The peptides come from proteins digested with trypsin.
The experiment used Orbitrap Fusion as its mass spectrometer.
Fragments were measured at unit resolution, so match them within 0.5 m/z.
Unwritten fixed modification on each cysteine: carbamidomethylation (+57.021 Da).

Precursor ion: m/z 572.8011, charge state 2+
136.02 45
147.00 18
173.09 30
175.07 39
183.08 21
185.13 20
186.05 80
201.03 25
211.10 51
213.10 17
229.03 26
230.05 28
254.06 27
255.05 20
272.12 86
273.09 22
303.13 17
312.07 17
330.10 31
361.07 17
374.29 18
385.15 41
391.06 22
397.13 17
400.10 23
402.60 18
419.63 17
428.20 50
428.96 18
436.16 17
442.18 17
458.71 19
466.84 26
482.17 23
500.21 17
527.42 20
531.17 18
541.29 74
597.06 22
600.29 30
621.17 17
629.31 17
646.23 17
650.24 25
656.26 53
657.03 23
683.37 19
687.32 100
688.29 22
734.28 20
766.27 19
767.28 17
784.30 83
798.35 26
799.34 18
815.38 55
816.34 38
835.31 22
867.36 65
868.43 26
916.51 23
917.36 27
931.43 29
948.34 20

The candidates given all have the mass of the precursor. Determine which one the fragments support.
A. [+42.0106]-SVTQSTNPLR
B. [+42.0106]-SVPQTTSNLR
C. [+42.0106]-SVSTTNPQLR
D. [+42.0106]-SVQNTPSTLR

A, that is, [+42.0106]-SVTQSTNPLR. How many b and y ions does each candidate match? 10 for A, 6 for B, 4 for C and 4 for D.

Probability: 99%
Ions assigned: 175.07 y1; 201.03 a2; 211.10 b2-H2O; 229.03 b2; 312.07 b3-H2O; 330.10 b3; 385.15 y3; 458.71 y8²⁺; 482.17 y4-NH3; 600.29 y5; 629.31 b6-NH3; 646.23 b6; 687.32 y6; 688.29 y6 M+1; 798.35 y7-NH3; 815.38 y7; 916.51 y8